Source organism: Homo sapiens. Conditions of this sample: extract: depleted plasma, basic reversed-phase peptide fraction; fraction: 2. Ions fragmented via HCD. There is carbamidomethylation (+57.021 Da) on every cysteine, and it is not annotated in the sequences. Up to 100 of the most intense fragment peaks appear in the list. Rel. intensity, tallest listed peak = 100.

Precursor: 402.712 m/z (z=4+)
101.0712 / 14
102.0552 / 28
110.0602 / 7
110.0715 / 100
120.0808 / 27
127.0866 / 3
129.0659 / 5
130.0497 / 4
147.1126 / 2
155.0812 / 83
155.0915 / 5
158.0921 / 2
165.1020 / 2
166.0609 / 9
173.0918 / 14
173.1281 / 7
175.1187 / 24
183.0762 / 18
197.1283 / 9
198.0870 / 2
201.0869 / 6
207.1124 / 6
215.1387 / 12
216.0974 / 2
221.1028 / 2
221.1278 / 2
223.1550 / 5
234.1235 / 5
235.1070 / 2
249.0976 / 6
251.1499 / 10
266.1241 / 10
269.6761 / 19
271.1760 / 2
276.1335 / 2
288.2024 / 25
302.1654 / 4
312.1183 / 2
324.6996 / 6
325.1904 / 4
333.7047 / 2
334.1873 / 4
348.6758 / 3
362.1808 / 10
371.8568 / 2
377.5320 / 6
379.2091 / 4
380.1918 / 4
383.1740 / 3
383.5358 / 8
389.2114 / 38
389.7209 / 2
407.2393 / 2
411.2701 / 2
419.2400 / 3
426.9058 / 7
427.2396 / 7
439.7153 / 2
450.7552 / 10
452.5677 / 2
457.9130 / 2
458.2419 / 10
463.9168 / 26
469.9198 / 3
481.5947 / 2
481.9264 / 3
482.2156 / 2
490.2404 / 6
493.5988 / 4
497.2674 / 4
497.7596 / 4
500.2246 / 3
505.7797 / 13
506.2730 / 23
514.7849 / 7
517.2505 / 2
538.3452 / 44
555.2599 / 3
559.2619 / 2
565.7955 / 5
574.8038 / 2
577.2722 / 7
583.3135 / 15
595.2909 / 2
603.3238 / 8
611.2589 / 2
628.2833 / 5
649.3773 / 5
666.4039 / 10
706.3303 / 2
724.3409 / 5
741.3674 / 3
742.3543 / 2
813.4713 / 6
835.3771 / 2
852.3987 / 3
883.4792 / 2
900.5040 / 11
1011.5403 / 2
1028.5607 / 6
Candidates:
#1 EAEIHQSFQHLLR, almost certain, 99%
PTMs: none; Theoretical neutral mass: 1606.8216 Da; Share of listed intensity explained: 64%; Protein match: Alpha-1-antichymotrypsin (SERPINA3, P01011); Taxon: Homo sapiens; Order not fixed by the main ion series: H10-L11
Matched peaks: 175.1187 y1, 288.2024 y2, 538.3452 y4, 269.6761 y4++, 666.4039 y5, 333.7047 y5++, 813.4713 y6, 407.2393 y6++, 900.5040 y7, 450.7552 y7++, 1028.5607 y8, 514.7849 y8++, 583.3135 y9++, 389.2114 y9+++, 426.9058 y10+++, 469.9198 y11+++, 493.5988 y12+++, 201.0869 b2, 158.0921 y1-NH3, 271.1760 y2-NH3, 649.3773 y5-NH3, 325.1904 y5-NH3++, 883.4792 y7-NH3, 1011.5403 y8-NH3, 505.7797 y8-H2O++, 506.2730 y8-NH3++, 574.8038 y9-NH3++, 183.0762 b2-H2O, 312.1183 b3-H2O, 102.0552 a1, 173.0918 a2, 198.0870 QS-H2O internal, 207.1124 SF-CO internal, 216.0974 QS internal, 223.1550 IH-CO internal, 235.1070 SF internal, 251.1499 IH internal, 266.1241 HQ internal, 276.1335 FQ internal, 362.1808 EIH-H2O internal, 379.2091 IHQ internal, 380.1918 EIH internal, 500.2246 HQSF internal, 101.0712 immonium Q, 110.0715 immonium H, 120.0808 immonium F, 427.2396 y10+++ isotope